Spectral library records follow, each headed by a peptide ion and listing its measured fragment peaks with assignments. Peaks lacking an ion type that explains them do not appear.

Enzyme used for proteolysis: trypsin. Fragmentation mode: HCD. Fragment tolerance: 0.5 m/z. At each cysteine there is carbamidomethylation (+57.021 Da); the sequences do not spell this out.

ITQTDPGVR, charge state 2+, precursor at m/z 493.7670
(157.18;58) [y1-H2O]
(175.29;94) [y1]
(187.21;220) [a2]
(215.05;199) [y4++ or b2]
(313.30;38) [y3-H2O]
(325.43;135) [b3-H2O]
(377.95;231) [y7-H2O++]
(428.38;1000) [y4]
(429.31;110) [y4 isotope]
(644.45;131) [y6]
(755.42;84) [y7-NH3]
(772.51;247) [y7]
(773.50;62) [y7 isotope]
(873.67;177) [y8]
(874.51;42) [y8 isotope]
Conf.: 0.99

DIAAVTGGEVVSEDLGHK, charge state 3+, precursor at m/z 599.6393
(147.27;39) [y1]
(171.20;45) [y3++]
(201.23;1000) [a2]
(229.17;353) [b2]
(272.23;52) [a3]
(284.26;71) [y2]
(300.18;235) [b3]
(341.34;76) [y3]
(343.31;118) [a4 or b8++]
(371.21;101) [b4]
(454.32;76) [y4]
(457.52;31) [b10++]
(569.46;72) [y5]
(614.20;116) [y12++]
(664.66;114) [y13++]
(685.48;61) [b8]
(698.34;62) [y6]
(714.21;89) [y14++]
(749.53;68) [y15++]
(784.81;108) [y16++]
(785.51;370) [y7]
(786.49;130) [y7 isotope]
(884.65;392) [y8]
(885.61;93) [y8 isotope]
(983.64;139) [y9]
(984.72;51) [y9 isotope]
(1112.72;33) [y10]
(1169.74;70) [y11]
(1170.78;34) [y11 isotope]
(1226.79;152) [y12]
(1227.78;70) [y12 isotope]
(1327.88;95) [y13]
(1328.92;39) [y13 isotope]
Conf.: 0.99

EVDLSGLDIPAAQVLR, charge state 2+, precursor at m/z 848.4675
(201.13;168) [a2]
(211.15;132) [b2-H2O]
(229.14;82) [b2]
(288.26;100) [y2]
(326.26;150) [b3-H2O]
(344.17;116) [b3]
(429.29;107) [a4]
(515.52;114) [y4]
(526.30;107) [b5-H2O]
(583.35;82) [b6-H2O]
(601.54;80) [b6]
(714.47;79) [b7]
(754.58;1000) [y7]
(755.64;453) [y7 isotope]
(867.80;181) [y8]
(982.79;432) [y9]
(983.80;265) [y9 isotope]
(1152.87;401) [y11]
(1153.97;113) [y11 isotope]
(1239.93;396) [y12]
(1240.91;191) [y12 isotope]
Conf.: 0.99

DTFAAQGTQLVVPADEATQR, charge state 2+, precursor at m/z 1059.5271
(475.27;415) [y4]
(604.35;381) [y5]
(702.42;189) [y6-NH3]
(792.52;201) [b8]
(887.60;1000) [y8]
(888.48;205) [y8 isotope]
(1085.77;400) [y10]
(1086.68;204) [y10 isotope]
(1213.72;252) [b12-H2O]
(1427.95;172) [y13]
(1484.84;331) [y14]
Conf.: 0.99

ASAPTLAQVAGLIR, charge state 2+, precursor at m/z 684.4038
(131.20;86) [a2]
(175.23;106) [y1]
(212.24;158) [b3-H2O]
(230.17;95) [b3]
(288.30;67) [y2]
(327.37;75) [b4]
(400.40;67) [a5]
(428.25;80) [b5]
(458.50;133) [y4]
(523.35;221) [b6-H2O]
(529.41;204) [y5]
(570.03;340) [y11++]
(594.33;79) [b7-H2O]
(605.46;85) [y12++]
(628.55;210) [y6]
(675.33;83) [precursor-H2O++]
(756.57;411) [y7]
(757.44;91) [y7 isotope]
(827.73;1000) [y8]
(828.62;97) [y8 isotope]
(940.72;285) [y9]
(941.65;114) [y9 isotope]
(1041.79;410) [y10]
(1138.82;474) [y11]
(1139.75;155) [y11 isotope]
Conf.: 0.99

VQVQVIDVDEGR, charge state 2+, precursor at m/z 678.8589
(175.16;92) [y1]
(200.28;149) [a2]
(211.26;270) [b2-NH3]
(228.21;1000) [b2]
(232.29;138) [y2]
(327.26;284) [b3]
(361.30;107) [y3]
(476.42;160) [y4]
(554.41;116) [b5]
(565.63;85) [y10++]
(670.08;135) [precursor-H2O++]
(690.42;383) [y6]
(691.42;111) [y6 isotope]
(803.56;671) [y7]
(804.47;204) [y7 isotope]
(902.60;487) [y8]
(903.57;141) [y8 isotope]
(1030.68;695) [y9]
(1031.73;118) [y9 isotope]
(1129.79;588) [y10]
(1130.72;118) [y10 isotope]
Conf.: 0.99